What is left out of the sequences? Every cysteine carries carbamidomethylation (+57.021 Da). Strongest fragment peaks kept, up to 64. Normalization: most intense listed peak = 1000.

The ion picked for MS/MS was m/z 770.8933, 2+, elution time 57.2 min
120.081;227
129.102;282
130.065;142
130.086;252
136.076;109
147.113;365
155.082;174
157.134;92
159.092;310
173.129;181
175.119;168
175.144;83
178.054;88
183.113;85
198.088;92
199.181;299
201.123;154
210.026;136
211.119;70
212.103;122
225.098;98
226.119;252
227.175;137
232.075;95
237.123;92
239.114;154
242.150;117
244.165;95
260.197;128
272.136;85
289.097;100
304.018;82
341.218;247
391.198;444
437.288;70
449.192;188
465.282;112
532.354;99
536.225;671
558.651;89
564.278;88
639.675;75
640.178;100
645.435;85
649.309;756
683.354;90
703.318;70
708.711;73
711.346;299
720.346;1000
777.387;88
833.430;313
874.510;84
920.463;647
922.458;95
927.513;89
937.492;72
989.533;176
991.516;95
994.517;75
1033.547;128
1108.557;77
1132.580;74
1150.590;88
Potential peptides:
#1 FPESHLPIQTPGAF (low, 50%)
Observed mass: 1539.772 Da
Identified fragments:
ion	m/z
imm. F	120.081
y2	237.123
y4	391.198
a6	683.354
b6	711.346
b10-H2O	1132.580
b10	1150.590

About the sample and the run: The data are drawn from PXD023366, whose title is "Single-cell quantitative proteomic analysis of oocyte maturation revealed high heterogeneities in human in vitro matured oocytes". The biological material was derived from Homo sapiens. Sample conditions: material: oocyte (single cell); time: germinal vesicle stage; treatment: none (immature). The peptides come from proteins digested with trypsin. Mass spectrometer Q Exactive HF, fragmentation HCD.